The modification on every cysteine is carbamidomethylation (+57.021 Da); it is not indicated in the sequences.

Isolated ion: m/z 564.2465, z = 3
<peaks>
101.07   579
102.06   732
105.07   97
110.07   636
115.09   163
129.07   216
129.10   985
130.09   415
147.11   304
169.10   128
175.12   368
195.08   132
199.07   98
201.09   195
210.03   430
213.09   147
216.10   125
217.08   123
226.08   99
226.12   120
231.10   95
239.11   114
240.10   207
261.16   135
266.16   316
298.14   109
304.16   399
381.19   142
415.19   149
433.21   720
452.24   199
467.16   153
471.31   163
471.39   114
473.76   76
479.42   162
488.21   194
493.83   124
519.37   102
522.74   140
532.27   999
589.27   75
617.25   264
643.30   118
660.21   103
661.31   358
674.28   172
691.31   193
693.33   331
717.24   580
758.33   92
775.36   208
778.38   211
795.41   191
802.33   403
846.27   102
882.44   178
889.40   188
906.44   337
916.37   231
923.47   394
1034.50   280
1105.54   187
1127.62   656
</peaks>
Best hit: TDRDEGQNNEVEER
Confidence in the match: very strong, 99%
Chemical formula: C64H103N23O31
Monoisotopic mass: 1689.7190 Da
Mass error: -0.8 ppm
Bonds covered: 11 of 13
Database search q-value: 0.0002
Ion assignments: 532.27: y4, 102.06: immonium E, 433.21: y3, 101.07: immonium Q, 802.33: b7, 304.16: y2, 175.12: y1, 661.31: y5, 617.25: b5, 916.37: b8, 775.36: y6, 488.21: b4, 889.40: y7, 674.28: b6, 415.19: y3-H2O, 217.08: b2, 643.30: y5-H2O, 199.07: b2-H2O, 758.33: y6-NH3

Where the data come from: Source species: Trypanosoma brucei. Recorded for this sample: material: cells; time: bloodstream form. Proteins were cut into peptides with trypsin. What were the spectra measured on? Q Exactive. The peak lists were processed by MaxQuant, which moves fragments of known charge to their 1+ m/z.